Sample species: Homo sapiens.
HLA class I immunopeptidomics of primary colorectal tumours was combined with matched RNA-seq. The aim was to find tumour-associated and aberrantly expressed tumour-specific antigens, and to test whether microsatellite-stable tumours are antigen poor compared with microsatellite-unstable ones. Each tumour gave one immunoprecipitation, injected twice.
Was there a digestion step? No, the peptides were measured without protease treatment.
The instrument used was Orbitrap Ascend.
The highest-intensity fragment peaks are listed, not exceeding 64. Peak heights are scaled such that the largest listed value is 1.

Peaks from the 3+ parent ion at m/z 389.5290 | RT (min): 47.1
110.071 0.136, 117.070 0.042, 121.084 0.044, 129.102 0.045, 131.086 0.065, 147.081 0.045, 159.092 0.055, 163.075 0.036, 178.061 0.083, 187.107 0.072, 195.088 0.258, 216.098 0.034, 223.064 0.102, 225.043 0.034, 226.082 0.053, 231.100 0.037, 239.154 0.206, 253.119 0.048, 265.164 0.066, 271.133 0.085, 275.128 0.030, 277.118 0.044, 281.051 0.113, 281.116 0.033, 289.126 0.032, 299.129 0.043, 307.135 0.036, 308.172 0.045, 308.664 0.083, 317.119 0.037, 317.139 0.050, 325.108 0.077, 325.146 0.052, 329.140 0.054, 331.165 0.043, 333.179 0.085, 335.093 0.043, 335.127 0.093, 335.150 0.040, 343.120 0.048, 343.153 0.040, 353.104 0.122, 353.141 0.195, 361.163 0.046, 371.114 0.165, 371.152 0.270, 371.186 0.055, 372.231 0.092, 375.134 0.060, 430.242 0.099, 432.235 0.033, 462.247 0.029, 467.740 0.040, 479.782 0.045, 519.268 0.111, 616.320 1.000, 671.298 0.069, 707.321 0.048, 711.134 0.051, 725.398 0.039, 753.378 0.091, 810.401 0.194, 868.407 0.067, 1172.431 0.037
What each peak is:
- y3, 432.235
- y4, 519.268
- y5, 616.320
- y5^2, 308.664
- y6, 753.378
- y7, 810.401
- y8^2, 462.247
- b2-H2O, 226.082
- a2, 216.098
- int LGH, 308.172
- immonium H, 110.071
- immonium W, 159.092
Putative IDs:
1) NELGHPSARW, 99%
Calculated mass: 1165.5629 Da
Share of listed intensity explained: 33%
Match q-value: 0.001
Source protein: Tissue-resident T-cell transcription regulator protein ZNF683 (ZNF683, Q8IZ20)
Location: 241-250
Taxon: Homo sapiens
Neutral mass: 1165.565 Da
Order taken from the database: N1-E2, A8-W10